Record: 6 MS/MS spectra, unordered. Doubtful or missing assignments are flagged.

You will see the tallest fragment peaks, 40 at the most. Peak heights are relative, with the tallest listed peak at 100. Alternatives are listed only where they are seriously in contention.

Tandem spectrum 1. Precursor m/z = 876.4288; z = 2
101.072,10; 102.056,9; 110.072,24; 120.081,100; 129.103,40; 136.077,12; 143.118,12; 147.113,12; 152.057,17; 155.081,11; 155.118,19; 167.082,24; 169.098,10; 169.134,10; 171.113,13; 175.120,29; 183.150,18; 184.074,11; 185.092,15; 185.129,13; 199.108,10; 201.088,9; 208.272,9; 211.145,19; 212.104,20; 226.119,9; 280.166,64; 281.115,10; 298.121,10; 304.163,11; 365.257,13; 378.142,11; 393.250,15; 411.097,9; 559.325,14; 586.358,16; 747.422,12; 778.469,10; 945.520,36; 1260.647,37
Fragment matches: 175.120 (y1); 747.422 (y7); 945.520 (y9); 1260.647 (y12); 211.145 (b2); 378.142 (b3); 280.166 (b3-H3PO4); 393.250 (b4-H3PO4); 183.150 (a2); 167.082 (internal PS-H2O); 171.113 (internal PT-CO); 185.092 (internal PS); 185.129 (internal IA); 199.108 (internal PT); 120.081 (F immonium)
Candidate: LPS[+79.9663]IPSMPTPIAGSFR at M+1 - 80%

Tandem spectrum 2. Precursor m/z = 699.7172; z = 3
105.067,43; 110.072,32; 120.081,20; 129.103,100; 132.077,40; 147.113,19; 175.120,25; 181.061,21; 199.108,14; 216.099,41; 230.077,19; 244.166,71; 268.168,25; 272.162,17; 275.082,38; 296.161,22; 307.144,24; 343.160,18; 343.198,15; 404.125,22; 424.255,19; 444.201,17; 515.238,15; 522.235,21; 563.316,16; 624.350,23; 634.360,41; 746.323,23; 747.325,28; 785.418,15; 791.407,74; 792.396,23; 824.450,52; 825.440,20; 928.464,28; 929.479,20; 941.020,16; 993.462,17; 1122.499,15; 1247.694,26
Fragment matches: 147.113 (y1); 307.144 (y2); 444.201 (y3); 515.238 (y4); 824.450 (y7); 1247.694 (y11); 624.350 (y11^2); 941.020 (y18^2); 216.099 (b2); 129.103 (y1-H2O); 929.479 (b10-NH3); 268.168 (internal PAV); 296.161 (internal PPT); 424.255 (internal PPTK); 563.316 (internal PPTPAV); 110.072 (H immonium)
Candidate: SQPPTPAVAPPTKPVIAHC[+57.0215]K at M+1 - 90%
Protein's organism: Neurospora crassa | Residues the ladder does not order: S1-Q2, P3-A9, P10-K13, P14-I16

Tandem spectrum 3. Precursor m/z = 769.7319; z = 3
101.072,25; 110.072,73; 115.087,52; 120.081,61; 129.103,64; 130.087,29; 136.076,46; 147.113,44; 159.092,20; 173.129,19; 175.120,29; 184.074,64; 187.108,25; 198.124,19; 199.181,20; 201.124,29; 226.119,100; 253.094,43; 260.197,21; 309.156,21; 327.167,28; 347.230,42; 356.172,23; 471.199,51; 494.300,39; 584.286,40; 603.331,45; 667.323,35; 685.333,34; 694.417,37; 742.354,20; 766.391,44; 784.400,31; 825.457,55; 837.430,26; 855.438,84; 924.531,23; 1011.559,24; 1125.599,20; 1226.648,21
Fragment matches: 147.113 (y1); 260.197 (y2); 347.230 (y3); 494.300 (y4); 694.417 (y6); 825.457 (y7); 924.531 (y8); 1011.559 (y9); 1125.599 (y10); 1226.648 (y11); 356.172 (b3); 471.199 (b4); 584.286 (b5); 685.333 (b6); 784.400 (b7); 855.438 (b8); 129.103 (y1-H2O); 130.087 (y1-NH3); 667.323 (b6-H2O); 766.391 (b7-H2O); 837.430 (b8-H2O); 173.129 (internal TV-CO); 187.108 (internal SV); 198.124 (internal PQ-CO); 201.124 (internal TV); 226.119 (internal PQ); 253.094 (internal HD); 309.156 (internal PQT-H2O); 327.167 (internal PQT); 101.072 (Q immonium); 110.072 (H immonium); 120.081 (F immonium)
Candidate: FAHDITVAPQTNSVMSLFSLK at M+1 - 95%
Protein's organism: Neurospora crassa | Residues the ladder does not order: F1-H3, P9-Q10, S16-L17

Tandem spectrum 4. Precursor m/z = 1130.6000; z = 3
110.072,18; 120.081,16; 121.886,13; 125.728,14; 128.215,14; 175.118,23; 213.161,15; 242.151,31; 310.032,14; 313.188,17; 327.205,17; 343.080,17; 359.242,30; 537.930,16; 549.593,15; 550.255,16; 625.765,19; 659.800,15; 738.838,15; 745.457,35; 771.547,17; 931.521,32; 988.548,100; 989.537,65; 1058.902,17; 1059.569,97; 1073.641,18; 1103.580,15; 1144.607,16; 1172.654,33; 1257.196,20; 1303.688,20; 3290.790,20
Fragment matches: 175.118 (y1); 359.242 (y3); 745.457 (y7); 931.521 (y9); 988.548 (y10); 1059.569 (y11); 1172.654 (y12); 625.765 (b11^2); 738.838 (b13^2); 213.161 (internal LV); 242.151 (internal QI); 313.188 (internal LAGA); 110.072 (H immonium)
Candidate: ESHPDLVDDNQIISDVLVNLLAGADTTAIALR at M+1 - 85%; or ESHPDLVDDNQIISDVLVN[+0.9840]LLAGADTTAIALR - 5%
A deamidated peptide is hard to tell from a heavier isotope of the unmodified one.
Protein's organism: Neurospora crassa | Residues the ladder does not order: E1-Q11, S14-L20, A24-D25, T26-I29, A30-L31

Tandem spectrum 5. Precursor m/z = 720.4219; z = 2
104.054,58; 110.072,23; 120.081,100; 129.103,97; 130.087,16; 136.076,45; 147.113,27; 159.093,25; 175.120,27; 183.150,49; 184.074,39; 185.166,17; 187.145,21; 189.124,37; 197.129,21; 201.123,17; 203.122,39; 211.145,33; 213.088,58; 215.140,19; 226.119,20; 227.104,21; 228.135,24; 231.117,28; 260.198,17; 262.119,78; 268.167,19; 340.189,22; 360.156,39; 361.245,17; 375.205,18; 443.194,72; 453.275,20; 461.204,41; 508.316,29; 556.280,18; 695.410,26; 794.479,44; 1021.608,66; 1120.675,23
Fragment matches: 189.124 (y2); 695.410 (b6); 794.479 (b7); 1021.608 (b10); 1120.675 (b11); 226.119 (b2-NH3); 104.054 (M immonium)
Candidate: KNPEILVLGGVMVA - 90%
Protein's organism: Neurospora crassa | Residues the ladder does not order: K1-L6, L8-G10, V13-A14

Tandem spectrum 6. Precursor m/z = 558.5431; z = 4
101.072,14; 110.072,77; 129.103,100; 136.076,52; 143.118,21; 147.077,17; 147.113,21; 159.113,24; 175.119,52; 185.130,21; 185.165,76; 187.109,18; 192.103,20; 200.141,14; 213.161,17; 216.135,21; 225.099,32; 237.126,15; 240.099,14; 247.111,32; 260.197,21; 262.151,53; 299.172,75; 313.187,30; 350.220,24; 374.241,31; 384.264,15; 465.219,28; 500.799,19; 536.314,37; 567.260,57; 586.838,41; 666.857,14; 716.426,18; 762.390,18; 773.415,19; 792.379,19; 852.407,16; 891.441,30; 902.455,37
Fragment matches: 175.119 (y1); 716.426 (y6); 500.799 (y8^2); 586.838 (y10^2); 666.857 (y11^2); 891.441 (y16^2); 213.161 (b2); 350.220 (b3); 536.314 (b5); 185.165 (a2); 101.072 (Q immonium); 110.072 (H immonium)
Candidate: IVHVSTSSSC[+57.0215]TAQRPPHLPR at M+1 - 90%
Protein's organism: Neurospora crassa | Residues the ladder does not order: I1-V2, T6-S9, T11-A12, Q13-R14, P15-P19

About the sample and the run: Material from Neurospora crassa was analysed. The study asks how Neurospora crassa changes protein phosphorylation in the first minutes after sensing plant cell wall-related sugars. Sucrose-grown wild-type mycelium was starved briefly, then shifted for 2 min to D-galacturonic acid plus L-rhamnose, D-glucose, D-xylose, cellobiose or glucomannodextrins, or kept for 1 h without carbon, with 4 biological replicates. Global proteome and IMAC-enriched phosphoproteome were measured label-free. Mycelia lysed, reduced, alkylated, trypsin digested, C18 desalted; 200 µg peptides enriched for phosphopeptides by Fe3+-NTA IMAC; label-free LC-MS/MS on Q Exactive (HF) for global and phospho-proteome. The protease used was trypsin.